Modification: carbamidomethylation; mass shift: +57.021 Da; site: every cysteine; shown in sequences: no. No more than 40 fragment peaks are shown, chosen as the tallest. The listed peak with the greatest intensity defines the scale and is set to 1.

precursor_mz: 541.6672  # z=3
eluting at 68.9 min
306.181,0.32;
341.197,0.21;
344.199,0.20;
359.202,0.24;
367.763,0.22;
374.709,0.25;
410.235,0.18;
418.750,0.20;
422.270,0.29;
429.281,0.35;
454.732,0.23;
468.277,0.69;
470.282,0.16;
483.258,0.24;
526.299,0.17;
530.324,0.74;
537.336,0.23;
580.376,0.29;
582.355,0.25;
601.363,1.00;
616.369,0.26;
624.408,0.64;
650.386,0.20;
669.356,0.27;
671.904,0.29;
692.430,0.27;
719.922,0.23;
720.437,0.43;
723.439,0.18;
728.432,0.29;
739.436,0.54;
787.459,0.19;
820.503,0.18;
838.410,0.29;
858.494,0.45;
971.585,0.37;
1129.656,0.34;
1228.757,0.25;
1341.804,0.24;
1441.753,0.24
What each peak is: 429.281 y4, 530.324 y5, 601.363 y6, 787.459 y8, 858.494 y9, 971.585 y10, 1129.656 y12, 1341.804 y14, 719.922 y15++, 468.277 internal-PLVGT
Peptide call: AIPLVGTIASVATGKPK 0.99
Molecular formula: C74H131N19O21
Monoisotopic mass: 1621.9767 Da
Precursor error: +1.9 ppm
Intensity explained: 36%
Bond coverage: 9 of 16
Measured neutral mass: 1621.980 Da
Order not shown by the fragments: A1-I2, L4-V5, G6-T7, S10-V11, G14-K17

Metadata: enzyme=trypsin. For these measurements the instrument was timsTOF Pro.